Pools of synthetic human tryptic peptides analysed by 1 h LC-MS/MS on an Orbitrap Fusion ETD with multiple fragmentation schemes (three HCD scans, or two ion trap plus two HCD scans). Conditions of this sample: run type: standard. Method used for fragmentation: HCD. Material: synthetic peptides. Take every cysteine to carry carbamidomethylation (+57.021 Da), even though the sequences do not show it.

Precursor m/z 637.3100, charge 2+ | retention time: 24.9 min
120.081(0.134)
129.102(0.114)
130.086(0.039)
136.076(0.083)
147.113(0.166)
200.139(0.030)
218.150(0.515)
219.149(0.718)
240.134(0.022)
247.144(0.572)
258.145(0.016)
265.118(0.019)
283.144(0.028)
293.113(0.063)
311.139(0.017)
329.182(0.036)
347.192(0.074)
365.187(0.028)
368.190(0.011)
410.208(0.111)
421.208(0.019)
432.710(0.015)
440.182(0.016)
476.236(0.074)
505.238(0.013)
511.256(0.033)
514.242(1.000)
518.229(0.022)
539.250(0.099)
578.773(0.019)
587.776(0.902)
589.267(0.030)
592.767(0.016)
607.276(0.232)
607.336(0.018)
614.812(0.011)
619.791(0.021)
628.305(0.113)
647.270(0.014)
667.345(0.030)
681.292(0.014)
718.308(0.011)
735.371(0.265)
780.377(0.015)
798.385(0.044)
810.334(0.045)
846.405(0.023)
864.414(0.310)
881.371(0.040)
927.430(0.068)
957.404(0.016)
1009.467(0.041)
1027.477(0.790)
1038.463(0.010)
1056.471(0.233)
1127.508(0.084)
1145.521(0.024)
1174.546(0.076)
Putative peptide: VFYEKMEEAK
Match confidence: 0.99
Calculated mass: 1272.6060 Da
Explained intensity: 97%
Measured neutral mass: 1272.605 Da
Order not fixed by the main ion series: none
Identified fragments:
- immonium F, 120.08
- y1-H2O, 129.10
- y1-NH3, 130.09
- immonium Y, 136.08
- y1, 147.11
- y2-H2O, 200.14
- y2, 218.15
- a2, 219.15
- internal-EK-H2O, 240.13
- b2, 247.14
- internal-EK, 258.15
- internal-YE-CO, 265.12
- internal-FY-CO, 283.14
- internal-YE, 293.11
- internal-FY, 311.14
- y3-H2O, 329.18
- y3, 347.19
- y6++, 368.19
- b3, 410.21
- internal-YEK, 421.21
- y7++, 432.71
- internal-FYE, 440.18
- y4, 476.24
- y8-H2O++, 505.24
- a4, 511.26
- y8++, 514.24
- internal-EKME, 518.23
- b4, 539.25
- y9-H2O++, 578.77
- y9++, 587.78
- y5-H2O, 589.27
- y5, 607.28
- prec-H2O++, 628.31
- b5, 667.35
- y6, 735.37
- b6-H2O, 780.38
- b6, 798.39
- y7-H2O, 846.41
- y7, 864.41
- b7, 927.43
- y8-H2O, 1009.47
- y8, 1027.48
- b8-H2O, 1038.46
- b8, 1056.47
- b9, 1127.51
- y9, 1174.55